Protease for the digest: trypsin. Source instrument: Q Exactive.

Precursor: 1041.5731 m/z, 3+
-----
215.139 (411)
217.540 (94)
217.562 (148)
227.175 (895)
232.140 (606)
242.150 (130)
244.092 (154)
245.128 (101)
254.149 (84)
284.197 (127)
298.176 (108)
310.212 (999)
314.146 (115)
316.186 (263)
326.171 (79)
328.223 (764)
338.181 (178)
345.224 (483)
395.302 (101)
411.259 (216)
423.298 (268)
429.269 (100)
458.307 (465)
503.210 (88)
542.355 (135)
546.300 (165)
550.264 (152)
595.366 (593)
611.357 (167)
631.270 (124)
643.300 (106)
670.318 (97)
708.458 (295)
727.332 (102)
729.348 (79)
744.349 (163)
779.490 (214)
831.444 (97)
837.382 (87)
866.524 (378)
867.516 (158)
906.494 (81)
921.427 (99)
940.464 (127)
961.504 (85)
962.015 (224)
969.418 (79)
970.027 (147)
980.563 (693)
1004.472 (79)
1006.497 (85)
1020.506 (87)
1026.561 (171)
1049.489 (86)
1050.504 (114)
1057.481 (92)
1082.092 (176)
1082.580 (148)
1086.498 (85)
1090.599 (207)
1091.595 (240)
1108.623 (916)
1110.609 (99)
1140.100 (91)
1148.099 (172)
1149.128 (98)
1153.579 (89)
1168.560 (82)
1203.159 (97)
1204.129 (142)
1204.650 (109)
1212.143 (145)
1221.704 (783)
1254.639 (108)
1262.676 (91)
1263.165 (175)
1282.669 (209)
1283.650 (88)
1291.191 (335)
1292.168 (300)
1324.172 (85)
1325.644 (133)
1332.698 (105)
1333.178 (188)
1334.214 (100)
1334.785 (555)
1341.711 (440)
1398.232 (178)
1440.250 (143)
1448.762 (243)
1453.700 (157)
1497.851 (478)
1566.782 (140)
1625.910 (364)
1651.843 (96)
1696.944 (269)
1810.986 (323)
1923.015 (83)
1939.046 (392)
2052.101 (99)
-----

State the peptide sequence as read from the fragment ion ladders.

With m/z 1041.5731 and charge 3+, the precursor has a neutral mass of 3121.697 Da.

y ladder from the C-terminus, baseline water + proton = 19.018:
y2 232.140: +213.122 = maybe G + R, or N + V; order not shown
y3 345.224: +113.084 = L/I
y4 458.307: +113.083 = L/I
y5 595.366: +137.059 = H
y6 708.458: +113.092 = L/I
y7 779.490: +71.032 = A
y8 866.524: +87.034 = S
y9 980.563: +114.039 = N
y10 1108.623: +128.060 = Q
y11 1221.704: +113.081 = L/I
y12 1334.785: +113.081 = L/I
y13 1497.851: +163.066 = Y
y14 1625.910: +128.059 = Q
y15 1696.944: +71.034 = A
y16 1810.986: +114.042 = N
y17 1939.046: +128.060 = Q
From the last y ion to the intact peptide (MH+): 1183.66 = an unresolved gap

b-ion series, N-terminus onward, starting at 1.007 (a proton):
b2 227.175: +226.168 = tentatively L/I + L/I
b3 328.223: +101.048 = T
b5 542.355: +214.132 = maybe L/I + T; order not shown

From b 542.355, y 1939.046 and the neutral mass: 642.31 = an unresolved gap

Together the steps give <226.168>T<214.132><642.31>QNAQYLLQNSALHLL<213.122>, with each open stretch written as its mass. Read L as L or I.

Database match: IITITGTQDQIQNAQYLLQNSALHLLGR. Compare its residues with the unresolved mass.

- II: calculated 226.168, observed 226.168
- IT: calculated 214.132, observed 214.132
- GTQDQI: calculated 642.297, observed 642.31
- GR: calculated 213.123, observed 213.122
Peptide mass: 3121.688 Da (calculated).

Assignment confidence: firm
Peak annotations: y2 = 232.140, y3 = 345.224, y4 = 458.307, y5 = 595.366, y6 = 708.458, y7 = 779.490, y8 = 866.524, y9 = 980.563, y10 = 1108.623, y11 = 1221.704, y11^2 = 611.357, y12 = 1334.785, y13 = 1497.851, y14 = 1625.910, y15 = 1696.944, y16 = 1810.986, y17 = 1939.046, y17^2 = 970.027, y18^2 = 1026.561, y19^2 = 1090.599, y20^2 = 1148.099, y21^2 = 1212.143, y22^2 = 1262.676, y24^2 = 1341.711, y25^2 = 1398.232, y26^2 = 1448.762, b2 = 227.175, b3 = 328.223, b5 = 542.355, y10-17 = 1091.595, y10-17^2 = 546.300, y17-17^2 = 961.504, y19-17^2 = 1082.092, y23-17^2 = 1282.669, y24-18^2 = 1332.698, y26-17^2 = 1440.250, b3-18 = 310.212, b4-18 = 423.298, internal IT = 215.139, internal QI = 242.150, internal QD = 244.092, internal LLG = 284.197, internal TIT-18 = 298.176, internal QNA = 314.146, internal TIT = 316.186, internal ITIT = 429.269